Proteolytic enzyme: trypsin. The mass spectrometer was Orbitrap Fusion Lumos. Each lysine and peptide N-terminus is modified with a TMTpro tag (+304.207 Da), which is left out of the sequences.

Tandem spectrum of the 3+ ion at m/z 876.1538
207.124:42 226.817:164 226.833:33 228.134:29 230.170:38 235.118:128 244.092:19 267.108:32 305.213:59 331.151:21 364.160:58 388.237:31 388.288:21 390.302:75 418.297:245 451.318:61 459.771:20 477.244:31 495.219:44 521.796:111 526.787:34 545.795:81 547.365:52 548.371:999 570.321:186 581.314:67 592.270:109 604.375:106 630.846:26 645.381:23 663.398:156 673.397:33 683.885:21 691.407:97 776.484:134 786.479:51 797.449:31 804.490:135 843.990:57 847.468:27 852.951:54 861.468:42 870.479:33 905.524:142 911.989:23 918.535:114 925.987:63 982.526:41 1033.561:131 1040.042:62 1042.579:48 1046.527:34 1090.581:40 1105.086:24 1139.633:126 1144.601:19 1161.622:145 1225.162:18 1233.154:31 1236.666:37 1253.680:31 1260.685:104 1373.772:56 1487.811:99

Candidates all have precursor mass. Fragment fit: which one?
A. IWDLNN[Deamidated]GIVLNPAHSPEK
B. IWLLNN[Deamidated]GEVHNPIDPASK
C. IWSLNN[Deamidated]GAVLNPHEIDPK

Option: C; peptide: IWSLNN[Deamidated]GAVLNPHEIDPK.

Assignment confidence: high, 99%
Assignments:
m/z 207.124: PH-CO internal
m/z 228.134: LN internal
m/z 235.118: PH internal
m/z 244.092: N[Deamidated]GA internal
m/z 267.108: HE internal
m/z 305.213: intact tag
m/z 364.160: PHE internal
m/z 390.302: a(1)
m/z 418.297: b(1)
m/z 451.318: y(1)
m/z 477.244: PHEI internal
m/z 495.219: HEID internal
m/z 521.796: y(6)++
m/z 548.371: y(2)
m/z 570.321: y(7)++
m/z 592.270: PHEID internal
m/z 604.375: b(2)
m/z 645.381: y(3)-H2O
m/z 663.398: y(3)
m/z 673.397: b(3)-H2O
m/z 683.885: y(9)++
m/z 691.407: b(3)
m/z 776.484: y(4)
m/z 786.479: b(4)-H2O
m/z 797.449: y(12)++
m/z 804.490: b(4)
m/z 852.951: b(13)-NH3++
m/z 861.468: b(13)++
m/z 870.479: p-NH3+++
m/z 905.524: y(5)
m/z 911.989: y(14)++
m/z 918.535: b(5)
m/z 925.987: b(14)++
m/z 982.526: b(15)++
m/z 1033.561: b(6)
m/z 1040.042: b(16)++
m/z 1042.579: y(6)
m/z 1090.581: b(7)
m/z 1105.086: y(17)++
m/z 1139.633: y(7)
m/z 1144.601: b(8)-NH3
m/z 1161.622: b(8)
m/z 1253.680: y(8)
m/z 1260.685: b(9)
m/z 1373.772: b(10)
m/z 1487.811: b(11)